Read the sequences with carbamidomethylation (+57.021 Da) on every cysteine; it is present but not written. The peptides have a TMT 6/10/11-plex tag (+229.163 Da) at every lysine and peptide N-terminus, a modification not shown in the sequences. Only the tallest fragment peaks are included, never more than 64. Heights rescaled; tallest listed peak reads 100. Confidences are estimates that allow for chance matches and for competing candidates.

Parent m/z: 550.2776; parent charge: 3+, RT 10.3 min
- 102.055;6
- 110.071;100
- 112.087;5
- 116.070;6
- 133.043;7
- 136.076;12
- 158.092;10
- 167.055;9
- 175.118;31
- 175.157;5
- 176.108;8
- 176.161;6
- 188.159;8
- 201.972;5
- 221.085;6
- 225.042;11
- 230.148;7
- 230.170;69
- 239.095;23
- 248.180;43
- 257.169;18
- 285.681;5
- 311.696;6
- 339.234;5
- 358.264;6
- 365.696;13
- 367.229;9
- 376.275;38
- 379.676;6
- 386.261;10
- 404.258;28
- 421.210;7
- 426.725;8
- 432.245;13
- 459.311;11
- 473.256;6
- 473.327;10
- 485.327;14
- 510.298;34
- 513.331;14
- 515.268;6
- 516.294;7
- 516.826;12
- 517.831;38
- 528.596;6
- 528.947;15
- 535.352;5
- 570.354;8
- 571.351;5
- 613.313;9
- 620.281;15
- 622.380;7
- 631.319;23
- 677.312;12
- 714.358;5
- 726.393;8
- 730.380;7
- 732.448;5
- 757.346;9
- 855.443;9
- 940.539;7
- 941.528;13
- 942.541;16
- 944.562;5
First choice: NEM[Oxidation]GLECGHK
How sure: almost certain
Theoretical neutral mass: 1647.8115 Da
Precursor mass error: -0.3 ppm
Matched intensity: 41%
Bond coverage: 7 of 9
Protein match: SH3 and PX domain-containing protein 2B (SH3PXD2B, A0A8V0YHJ6)
Protein's organism: Gallus gallus
Observed mass: 1647.811 Da
Residues the ladder does not order: N1-E2, L5-E6
Annotation:
376.275,y1
513.331,y2
257.169,y2²⁺
570.354,y3
285.681,y3²⁺
730.380,y4
365.696,y4²⁺
515.268,y7²⁺
473.256,b2
620.281,b3
677.312,b4
358.264,y1-H2O
421.210,y5-H2O²⁺
613.313,b4-CH4SO
726.393,b5-CH4SO
855.443,b6-CH4SO
102.055,immonium E
110.071,immonium H
133.043,immonium C(cam)
230.170,tag ion

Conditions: The sample was taken from Gallus gallus. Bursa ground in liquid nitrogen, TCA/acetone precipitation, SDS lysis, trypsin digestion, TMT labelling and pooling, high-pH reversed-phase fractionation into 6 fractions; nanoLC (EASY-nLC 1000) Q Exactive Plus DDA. Experimental condition: strain: specific-pathogen-free chicken; material: bursa of Fabricius; fraction: 5. The proteins had been digested by trypsin. The measurements used Q Exactive Plus as the mass spectrometer and HCD for fragmentation.